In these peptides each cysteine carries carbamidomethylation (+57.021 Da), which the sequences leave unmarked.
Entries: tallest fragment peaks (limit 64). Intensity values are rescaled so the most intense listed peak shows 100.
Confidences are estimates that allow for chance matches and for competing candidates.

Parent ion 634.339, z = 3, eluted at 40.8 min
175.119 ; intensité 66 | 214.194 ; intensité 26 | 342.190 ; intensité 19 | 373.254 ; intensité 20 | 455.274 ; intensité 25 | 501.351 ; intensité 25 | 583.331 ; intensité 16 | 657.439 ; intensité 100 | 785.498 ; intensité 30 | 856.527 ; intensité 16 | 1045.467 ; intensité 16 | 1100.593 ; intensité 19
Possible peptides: {"RGQIQSMEDAQGVKVVR": "99%"}
Mods: none
Chemical formula: C78H137N27O26S
Share of listed intensity explained: 93%
Bond coverage: 10 of 16
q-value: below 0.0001
Observed mass: 1899.995 Da
Residues the ladder does not order: R1-Q3, S6-M7, E8-D9, G12-V13
Fragment ions:
y1 175.119
b3 342.190
y3 373.254
b4 455.274
y4 501.351
b5 583.331
y6 657.439
y7 785.498
y8 856.527
b9 1045.467
y10 1100.593

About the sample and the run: Sampled organism(s): Microbacterium sp. LEw-1055. The sample: strain: Viu22. Peptides were generated by digestion with trypsin. The mass spectrometer used for acquisition was Q Exactive HF.